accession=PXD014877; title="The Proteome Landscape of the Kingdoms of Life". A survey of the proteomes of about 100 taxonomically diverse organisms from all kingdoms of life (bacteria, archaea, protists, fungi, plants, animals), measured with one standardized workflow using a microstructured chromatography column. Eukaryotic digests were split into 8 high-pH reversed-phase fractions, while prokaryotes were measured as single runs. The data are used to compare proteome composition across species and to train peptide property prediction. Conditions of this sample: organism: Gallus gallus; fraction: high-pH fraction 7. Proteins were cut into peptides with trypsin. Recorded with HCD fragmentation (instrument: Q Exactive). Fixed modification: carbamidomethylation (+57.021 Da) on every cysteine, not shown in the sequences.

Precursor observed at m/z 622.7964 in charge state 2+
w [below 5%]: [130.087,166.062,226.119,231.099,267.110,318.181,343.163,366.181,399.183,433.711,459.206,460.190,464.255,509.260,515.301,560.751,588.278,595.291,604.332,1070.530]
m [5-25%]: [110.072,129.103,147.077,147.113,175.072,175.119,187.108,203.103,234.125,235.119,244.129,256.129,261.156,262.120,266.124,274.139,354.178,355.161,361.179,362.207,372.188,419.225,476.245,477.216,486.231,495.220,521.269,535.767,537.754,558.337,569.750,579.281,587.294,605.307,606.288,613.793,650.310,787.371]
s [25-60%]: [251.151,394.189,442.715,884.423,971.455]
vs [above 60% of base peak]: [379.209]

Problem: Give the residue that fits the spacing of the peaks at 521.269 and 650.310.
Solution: The gap equals 129.041 and corresponds to glutamate (E), which has a residue mass of 129.043.

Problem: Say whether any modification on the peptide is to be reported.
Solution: No, none to report.

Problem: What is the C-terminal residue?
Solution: Arginine, i.e. R.

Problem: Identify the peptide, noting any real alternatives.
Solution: SSVSPHEGTTSR
Estimated confidence: almost certain, 99%

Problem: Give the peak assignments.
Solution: y8 = 884.42 | y8^2+ = 442.72 | y7^2+ = 394.19 | y9 = 971.46 | b3-H2O = 256.13 | y6 = 650.31 | y9^2+ = 486.23 | a2 = 147.08 | y5 = 521.27 | y7 = 787.37 | b2 = 175.07 | b3 = 274.14 | prec-H2O^2+ = 613.79 | internal PH = 235.12 | internal SV = 187.11 | imm(H) = 110.07 | y1 = 175.12 | y11^2+ = 579.28 | y10^2+ = 535.77 | internal TT = 203.10 | b4-H2O = 343.16 | y8-H2O^2+ = 433.71 | internal HE = 267.11 | y10 = 1070.53

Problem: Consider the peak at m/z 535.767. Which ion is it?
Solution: m/z 535.767 is y10^2+: the last 10 residues (VSPHEGTTSR), charge 2+.

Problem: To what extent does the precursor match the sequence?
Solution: Expected m/z 622.7969; deviation -0.8 ppm.